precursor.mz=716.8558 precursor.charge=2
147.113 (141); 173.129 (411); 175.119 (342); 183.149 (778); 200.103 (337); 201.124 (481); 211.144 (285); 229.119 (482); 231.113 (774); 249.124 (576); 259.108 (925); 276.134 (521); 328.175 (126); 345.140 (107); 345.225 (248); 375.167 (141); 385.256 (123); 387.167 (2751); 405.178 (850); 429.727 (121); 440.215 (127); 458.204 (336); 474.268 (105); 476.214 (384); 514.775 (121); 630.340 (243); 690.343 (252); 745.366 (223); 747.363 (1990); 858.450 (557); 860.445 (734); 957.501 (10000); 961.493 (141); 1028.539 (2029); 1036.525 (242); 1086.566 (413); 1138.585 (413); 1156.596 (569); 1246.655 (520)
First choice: EFQAPIGSEEGLR, probability 99%
PTMs: none
Formula: C62H97N17O22
Precursor mass error: -1.6 ppm
Explained intensity: 82%
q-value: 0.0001
Protein's organism: Mus musculus
Residues whose order the peaks leave open: E1-F2, S8-E9, G11-L12
Ions assigned:
147.113 (141) <?>; 173.129 (411) <?>; 175.119 (342) <y1>; 183.149 (778) <int. PI-CO>; 200.103 (337) <int. QA>; 201.124 (481) <?>; 211.144 (285) <int. PI>; 229.119 (482) <?>; 231.113 (774) <?>; 249.124 (576) <a2>; 259.108 (925) <b2-H2O>; 276.134 (521) <int. FQ>; 328.175 (126) <?>; 345.140 (107) <?>; 345.225 (248) <y3>; 375.167 (141) <?>; 385.256 (123) <?>; 387.167 (2751) <b3-H2O>; 405.178 (850) <b3>; 429.727 (121) <?>; 440.215 (127) <?>; 458.204 (336) <b4-H2O>; 474.268 (105) <y4>; 476.214 (384) <b4>; 514.775 (121) <y10++>; 630.340 (243) <?>; 690.343 (252) <y6>; 745.366 (223) <?>; 747.363 (1990) <y7>; 858.450 (557) <?>; 860.445 (734) <y8>; 957.501 (10000) <y9>; 961.493 (141) <?>; 1028.539 (2029) <y10>; 1036.525 (242) <?>; 1086.566 (413) <?>; 1138.585 (413) <y11-H2O>; 1156.596 (569) <y11>; 1246.655 (520) <?>

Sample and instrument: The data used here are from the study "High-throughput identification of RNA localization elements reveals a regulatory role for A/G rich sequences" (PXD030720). The biological material was derived from Mus musculus. Conditions of this sample: material: RNA pull-down eluate from differentiated neuronal cell lysate; extract: desthiobiotinylated RNA affinity purification. Protein digestion was performed with trypsin. Mass spectrometer: Q Exactive HF. Fragment peaks have been charge-reduced to 1+ wherever their charge could be determined.